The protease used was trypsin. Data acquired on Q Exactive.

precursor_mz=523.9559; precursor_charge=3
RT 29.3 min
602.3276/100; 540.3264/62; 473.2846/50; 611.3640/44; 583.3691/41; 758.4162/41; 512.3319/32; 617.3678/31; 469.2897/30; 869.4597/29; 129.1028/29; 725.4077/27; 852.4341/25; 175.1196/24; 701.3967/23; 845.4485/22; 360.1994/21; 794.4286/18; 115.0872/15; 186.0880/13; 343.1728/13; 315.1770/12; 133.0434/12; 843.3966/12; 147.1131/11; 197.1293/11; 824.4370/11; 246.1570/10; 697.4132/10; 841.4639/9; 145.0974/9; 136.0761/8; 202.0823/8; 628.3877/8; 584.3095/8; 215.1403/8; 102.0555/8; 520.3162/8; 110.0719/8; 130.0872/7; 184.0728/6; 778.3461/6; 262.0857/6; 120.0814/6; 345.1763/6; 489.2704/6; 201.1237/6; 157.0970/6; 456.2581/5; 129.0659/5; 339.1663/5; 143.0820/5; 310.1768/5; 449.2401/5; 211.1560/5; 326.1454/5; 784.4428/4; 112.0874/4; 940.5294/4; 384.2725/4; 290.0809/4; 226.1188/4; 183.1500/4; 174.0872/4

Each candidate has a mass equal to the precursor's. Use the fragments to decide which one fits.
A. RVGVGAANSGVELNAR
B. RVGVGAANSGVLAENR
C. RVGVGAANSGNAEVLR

RVGVGAANSGVELNAR, labeled A. Matches among the b and y ions: 13 for A, 10 for B and 9 for C.

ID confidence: near certain, 99%
Peak assignments: 102.0555 (imm(E)), 112.0874 (imm(R-NH3)), 115.0872 (internal AA-CO), 129.0659 (internal GA), 129.1028 (internal VG-CO), 143.0820 (internal AA), 157.0970 (internal VG), 174.0872 (internal NS-CO), 175.1196 (y_1), 184.0728 (internal NS-H2O), 186.0880 (internal AN), 202.0823 (internal NS), 246.1570 (y_2), 343.1728 (y_3-NH3), 360.1994 (y_3), 456.2581 (y_4-NH3), 469.2897 (b_5), 473.2846 (y_4), 512.3319 (a_6), 540.3264 (b_6), 583.3691 (a_7), 602.3276 (y_5), 611.3640 (b_7), 697.4132 (a_8), 701.3967 (y_6), 725.4077 (b_8), 758.4162 (y_7), 794.4286 (b_9-H2O), 841.4639 (a_10), 845.4485 (y_8), 852.4341 (b_10-NH3), 869.4597 (b_10)